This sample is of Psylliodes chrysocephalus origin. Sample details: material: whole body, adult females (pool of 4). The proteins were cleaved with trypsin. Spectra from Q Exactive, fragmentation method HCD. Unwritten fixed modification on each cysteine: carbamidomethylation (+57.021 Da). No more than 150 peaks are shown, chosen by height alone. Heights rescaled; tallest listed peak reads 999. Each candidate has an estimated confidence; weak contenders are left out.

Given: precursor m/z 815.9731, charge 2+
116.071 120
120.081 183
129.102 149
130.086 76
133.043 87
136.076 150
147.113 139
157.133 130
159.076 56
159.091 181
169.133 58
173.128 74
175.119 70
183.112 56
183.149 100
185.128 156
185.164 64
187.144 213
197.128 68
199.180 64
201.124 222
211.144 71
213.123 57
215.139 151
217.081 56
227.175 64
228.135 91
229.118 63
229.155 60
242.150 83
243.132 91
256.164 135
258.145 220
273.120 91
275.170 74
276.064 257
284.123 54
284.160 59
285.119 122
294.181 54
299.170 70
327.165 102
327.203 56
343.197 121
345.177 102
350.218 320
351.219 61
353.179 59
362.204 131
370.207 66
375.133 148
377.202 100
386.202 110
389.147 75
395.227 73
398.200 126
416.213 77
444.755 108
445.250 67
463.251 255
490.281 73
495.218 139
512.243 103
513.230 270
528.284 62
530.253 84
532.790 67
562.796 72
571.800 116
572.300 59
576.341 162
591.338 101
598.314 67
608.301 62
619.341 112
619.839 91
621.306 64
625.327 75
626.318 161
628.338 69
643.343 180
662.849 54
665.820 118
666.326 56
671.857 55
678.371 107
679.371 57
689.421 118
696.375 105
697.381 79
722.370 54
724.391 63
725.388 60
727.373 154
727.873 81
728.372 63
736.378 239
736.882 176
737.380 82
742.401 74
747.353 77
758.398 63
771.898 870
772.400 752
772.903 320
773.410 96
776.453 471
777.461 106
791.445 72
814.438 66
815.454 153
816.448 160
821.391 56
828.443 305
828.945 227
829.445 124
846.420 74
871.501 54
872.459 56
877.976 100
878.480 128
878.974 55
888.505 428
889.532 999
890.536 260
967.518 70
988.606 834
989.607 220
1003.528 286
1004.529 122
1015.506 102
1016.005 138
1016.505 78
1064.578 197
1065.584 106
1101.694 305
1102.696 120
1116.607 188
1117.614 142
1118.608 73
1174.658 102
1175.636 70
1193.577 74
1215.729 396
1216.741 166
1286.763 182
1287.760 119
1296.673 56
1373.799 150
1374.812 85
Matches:
- SGLSANLVLSLLTSGAK - 0.99
Modified residues: none
Monoisotopic mass: 1629.9301 Da
Precursor error: +0.9 ppm
Bond coverage: 13 of 16
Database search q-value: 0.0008
Specificity: one end was not made by the enzyme
Residues the ladder does not order: S1-L3, G15-A16
Peak labels: [(129.102, "y1-H2O"), (130.086, "y1-NH3"), (147.113, "y1"), (201.124, "y2-NH3"), (258.145, "b3"), (273.120, "internal SAN"), (275.170, "y3"), (299.170, "internal ANL"), (327.165, "b4-H2O"), (327.203, "internal NLV"), (345.177, "b4"), (362.204, "y4"), (386.202, "internal LSAN"), (398.200, "b5-H2O"), (416.213, "b5"), (463.251, "y5"), (512.243, "b6-H2O"), (513.230, "b6-NH3"), (530.253, "b6"), (576.341, "y6"), (625.327, "b7-H2O"), (626.318, "b7-NH3"), (643.343, "b7"), (689.421, "y7"), (724.391, "b8-H2O"), (742.401, "b8"), (776.453, "y8"), (777.461, "y8 isotope"), (889.532, "y9"), (890.536, "y9 isotope"), (988.606, "y10"), (989.607, "y10 isotope"), (1101.694, "y11"), (1102.696, "y11 isotope"), (1215.729, "y12"), (1216.741, "y12 isotope"), (1286.763, "y13"), (1287.760, "y13 isotope"), (1373.799, "y14"), (1374.812, "y14 isotope")]